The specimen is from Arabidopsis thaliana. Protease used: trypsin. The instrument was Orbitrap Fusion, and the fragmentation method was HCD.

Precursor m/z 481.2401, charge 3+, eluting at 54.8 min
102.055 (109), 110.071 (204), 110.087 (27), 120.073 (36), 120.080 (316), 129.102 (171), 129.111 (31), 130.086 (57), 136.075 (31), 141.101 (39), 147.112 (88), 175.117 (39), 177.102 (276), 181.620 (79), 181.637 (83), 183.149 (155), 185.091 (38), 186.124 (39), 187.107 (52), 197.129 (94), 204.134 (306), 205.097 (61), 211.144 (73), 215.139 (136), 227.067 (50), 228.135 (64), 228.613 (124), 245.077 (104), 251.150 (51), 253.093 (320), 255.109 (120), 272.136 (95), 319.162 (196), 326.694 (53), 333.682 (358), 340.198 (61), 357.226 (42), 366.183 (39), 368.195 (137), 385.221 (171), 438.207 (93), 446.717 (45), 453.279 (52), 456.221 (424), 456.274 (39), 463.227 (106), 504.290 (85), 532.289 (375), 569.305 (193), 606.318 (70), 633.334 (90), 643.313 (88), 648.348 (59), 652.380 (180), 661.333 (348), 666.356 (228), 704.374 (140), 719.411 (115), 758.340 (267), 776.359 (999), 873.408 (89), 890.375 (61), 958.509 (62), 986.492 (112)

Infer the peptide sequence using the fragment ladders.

The precursor m/z of 481.2401 at charge 3+ translates to a neutral mass of 1440.698 Da.

y ladder as read from the C-terminus, with water plus a proton (19.018) as the base:
y1 147.112: +128.094 = K
y2 204.134: +57.022 = G
y3 319.162: +115.028 = D
y4 456.221: +137.059 = H
y5 569.305: +113.084 = L/I
y6 666.356: +97.051 = P
Gap between the last y ion and the whole peptide (MH+): 775.35 = an unread stretch

Beginning at a proton (1.007), read the b ions from the N-terminus:
b2 272.136: +271.129 = a gap that may be D + R (this step gives no order)
b3 385.221: +113.085 = L/I
b4 532.289: +147.068 = F
b5 661.333: +129.044 = E
b6 776.359: +115.026 = D
b7 873.408: +97.049 = P
b8 986.492: +113.084 = L/I

Sequence with mass gaps: <271.129>LFEDPLHDGK. Leu and Ile weigh the same, so both are written L.

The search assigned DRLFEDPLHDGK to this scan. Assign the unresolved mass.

DR accounts for the 271.129 gap (calc. 271.128).
The peptide's calculated mass is 1440.700 Da.

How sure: 99%
Interpreted peaks: 147.11 y1 +K | 204.13 y2 +G | 319.16 y3 +D | 456.22 y4 +H | 228.61 y4(2+) | 569.31 y5 +L | 666.36 y6 +P | 333.68 y6(2+) | 272.14 b2 +DR | 385.22 b3 +L | 532.29 b4 +F | 661.33 b5 +E | 776.36 b6 +D | 873.41 b7 +P | 986.49 b8 +L | 129.10 y1-18 | 130.09 y1-17 | 186.12 y2-18 | 187.11 y2-17 | 438.21 y4-18 | 648.35 y6-18 | 446.72 y8-18(2+) | 255.11 b2-17 | 368.20 b3-17 | 643.31 b5-18 | 758.34 b6-18 | 357.23 a3 | 504.29 a4 | 633.33 a5 | 183.15 int. PL-28 | 211.14 int. PL | 227.07 int. ED-18 | 245.08 int. ED | 251.15 int. LH | 253.09 int. HD | 463.23 int. DPLH | 102.06 imm. E | 110.07 imm. H | 120.08 imm. F